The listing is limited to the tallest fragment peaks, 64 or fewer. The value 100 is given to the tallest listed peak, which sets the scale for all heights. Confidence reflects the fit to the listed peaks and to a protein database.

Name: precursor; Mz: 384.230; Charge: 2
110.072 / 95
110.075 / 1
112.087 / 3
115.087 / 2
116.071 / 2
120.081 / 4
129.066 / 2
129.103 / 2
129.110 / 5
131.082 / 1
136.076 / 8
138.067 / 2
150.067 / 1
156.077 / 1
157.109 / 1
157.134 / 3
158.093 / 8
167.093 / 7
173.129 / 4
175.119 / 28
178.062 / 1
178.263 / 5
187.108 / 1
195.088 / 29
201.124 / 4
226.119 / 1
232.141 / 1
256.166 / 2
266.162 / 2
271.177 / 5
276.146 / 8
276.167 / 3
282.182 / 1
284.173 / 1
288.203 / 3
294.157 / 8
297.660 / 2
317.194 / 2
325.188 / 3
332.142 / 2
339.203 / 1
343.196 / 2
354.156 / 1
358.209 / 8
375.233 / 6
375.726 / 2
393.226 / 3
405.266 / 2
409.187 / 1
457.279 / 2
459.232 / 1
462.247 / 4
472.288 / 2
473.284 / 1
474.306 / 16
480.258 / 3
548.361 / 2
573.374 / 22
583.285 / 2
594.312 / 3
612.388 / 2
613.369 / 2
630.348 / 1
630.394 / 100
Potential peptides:
#1 HGVVSLR (0.99)
Modified residues: none
Intensity explained: 83%
Bonds covered: 6 of 6
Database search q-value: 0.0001
Protein match: Hypothetical conserved protein (RHE_CH04049, Q2K2Z3)
Location: 849-855
Organism: Rhizobium etli
Observed mass: 766.445 Da
Fragment matches:
110.07: Imm-H
112.09: Imm-R-NH3
157.11: y1-H2O+
158.09: y1-NH3+
167.09: a2+
173.13: internal SL-CO
175.12: y1+
187.11: internal VS
195.09: b2+
201.12: internal SL
256.17: internal GVV
266.16: a3+
271.18: y2-NH3+
276.15: b3-H2O+
288.20: y2+
294.16: b3+
343.20: internal GVVS
358.21: y3-NH3+
375.23: y3+
393.23: b4+
457.28: y4-NH3+
462.25: b5-H2O+
474.31: y4+
480.26: b5+
573.37: y5+
612.39: y6-H2O+
613.37: y6-NH3+
630.39: y6+

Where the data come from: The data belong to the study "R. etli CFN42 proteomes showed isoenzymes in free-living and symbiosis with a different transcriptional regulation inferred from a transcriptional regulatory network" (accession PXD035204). Source species: Rhizobium etli CFN 42. Sample conditions: strain: CFN42; material: free-living cells; setting: free-living culture; time: 6 h growth; medium: minimal medium with ammonium chloride and succinate. Digested with trypsin. Spectra from LTQ, fragmentation method HCD.